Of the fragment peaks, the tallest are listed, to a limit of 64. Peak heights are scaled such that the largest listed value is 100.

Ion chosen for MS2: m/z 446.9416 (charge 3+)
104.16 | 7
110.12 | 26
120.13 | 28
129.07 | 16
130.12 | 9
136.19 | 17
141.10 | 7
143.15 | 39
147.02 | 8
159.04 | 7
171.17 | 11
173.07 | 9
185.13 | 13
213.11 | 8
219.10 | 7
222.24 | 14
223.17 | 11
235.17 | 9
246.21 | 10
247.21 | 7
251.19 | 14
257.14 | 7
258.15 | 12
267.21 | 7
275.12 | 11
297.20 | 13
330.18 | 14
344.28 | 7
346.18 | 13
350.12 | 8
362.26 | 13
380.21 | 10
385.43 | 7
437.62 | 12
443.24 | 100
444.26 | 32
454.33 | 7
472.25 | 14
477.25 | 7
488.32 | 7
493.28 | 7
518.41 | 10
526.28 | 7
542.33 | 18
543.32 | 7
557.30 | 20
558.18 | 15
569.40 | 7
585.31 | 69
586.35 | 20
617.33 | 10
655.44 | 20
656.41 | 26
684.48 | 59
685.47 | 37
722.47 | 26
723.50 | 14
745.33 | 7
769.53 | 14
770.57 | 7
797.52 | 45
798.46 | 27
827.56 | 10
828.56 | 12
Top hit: DRLSLVLVPAQK (confidence 99%)
Molecular formula: C60H107N17O17 | Explained intensity: 49% | Backbone bonds with an ion: 8 of 11 | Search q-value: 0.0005 | Protein match: CUB domain-containing protein 1 (CDCP1, Q9H5V8) | Precursor neutral mass: 1337.803 Da
Fragment assignments: y1 (147.02) | y2 (275.12) | y3 (346.18) | y4 (443.24) | y4(2+) (222.24) | y5 (542.33) | y6 (655.44) | b4 (472.25) | b5 (585.31) | b6 (684.48) | b7 (797.52) | y1-H2O (129.07) | y2-H2O (257.14) | y2-NH3 (258.15) | b4-H2O (454.33) | b9-H2O(2+) (488.32) | a5 (557.30) | y4 13C (444.26) | y5 13C (543.32) | b5 13C (586.35) | b7 13C (798.46)

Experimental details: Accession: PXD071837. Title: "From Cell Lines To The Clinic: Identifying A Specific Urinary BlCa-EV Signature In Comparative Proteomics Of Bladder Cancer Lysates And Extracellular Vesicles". The material is from Homo sapiens. Proteolysis: trypsin. Instrument: Orbitrap Eclipse (fragmentation by HCD). Fragments were measured at unit resolution, so match them within 0.5 m/z.